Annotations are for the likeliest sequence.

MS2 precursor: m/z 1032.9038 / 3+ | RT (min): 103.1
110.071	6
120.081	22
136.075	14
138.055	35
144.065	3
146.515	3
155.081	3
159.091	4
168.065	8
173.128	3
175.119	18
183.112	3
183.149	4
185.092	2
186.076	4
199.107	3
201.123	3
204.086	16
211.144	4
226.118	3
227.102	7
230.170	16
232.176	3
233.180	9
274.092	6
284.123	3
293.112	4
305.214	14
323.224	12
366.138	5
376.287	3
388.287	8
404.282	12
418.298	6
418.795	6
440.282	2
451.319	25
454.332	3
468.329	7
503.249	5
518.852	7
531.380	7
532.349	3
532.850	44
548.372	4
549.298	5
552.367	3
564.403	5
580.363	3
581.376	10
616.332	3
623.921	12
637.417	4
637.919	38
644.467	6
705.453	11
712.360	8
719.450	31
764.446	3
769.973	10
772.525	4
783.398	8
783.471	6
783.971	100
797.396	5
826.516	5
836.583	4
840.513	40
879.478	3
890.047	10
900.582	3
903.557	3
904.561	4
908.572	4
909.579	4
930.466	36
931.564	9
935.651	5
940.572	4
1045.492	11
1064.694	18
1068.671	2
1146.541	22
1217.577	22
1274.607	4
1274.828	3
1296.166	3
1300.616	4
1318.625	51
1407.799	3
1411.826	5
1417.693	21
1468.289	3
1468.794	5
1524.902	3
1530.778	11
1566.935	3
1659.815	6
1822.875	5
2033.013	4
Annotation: 120.081 is Imm-F, 136.075 is Imm-Y, 173.128 is VT-CO internal, 175.119 is y1, 183.112 is VT-H2O internal, 183.149 is PL-CO internal, 199.107 is EP-CO internal, 201.123 is VT internal, 211.144 is PL internal, 227.102 is EP internal, 293.112 is YE internal, 305.214 is cleaved tag, 376.287 is a1, 404.282 is b1, 418.795 is b2^2+, 468.329 is b3^2+, 503.249 is EPLY internal, 532.850 is b4^2+, 549.298 is y5, 581.376 is b5^2+, 616.332 is PLYEL internal, 637.919 is b6^2+, 712.360 is y6, 719.450 is b7^2+, 783.398 is y7, 783.971 is b8^2+, 836.583 is b2, 840.513 is b9^2+, 890.047 is b10^2+, 930.466 is y8, 931.564 is b11-H2O^2+, 935.651 is b3, 940.572 is b11^2+, 1045.492 is y9, 1064.694 is b4, 1146.541 is y10, 1217.577 is y11, 1274.828 is b6, 1300.616 is y12-H2O, 1318.625 is y12, 1417.693 is y13, 1530.778 is y14, 1566.935 is b8, 1659.815 is y15, 1822.875 is y16, 2033.013 is y18
Possible sequences:
1. (+304.21)-VK(+304.21)VEPLYELVTATDFAYSSTVR, probability 0.99
Molecular formula: C130[13C]14H228N28[15N]4O42 | Theoretical neutral mass: 3095.7040 Da | Intensity explained: 67%

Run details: This sample is of Homo sapiens origin. Enzyme: trypsin. For these measurements the instrument was Orbitrap Exploris 480 and fragmentation was done by HCD.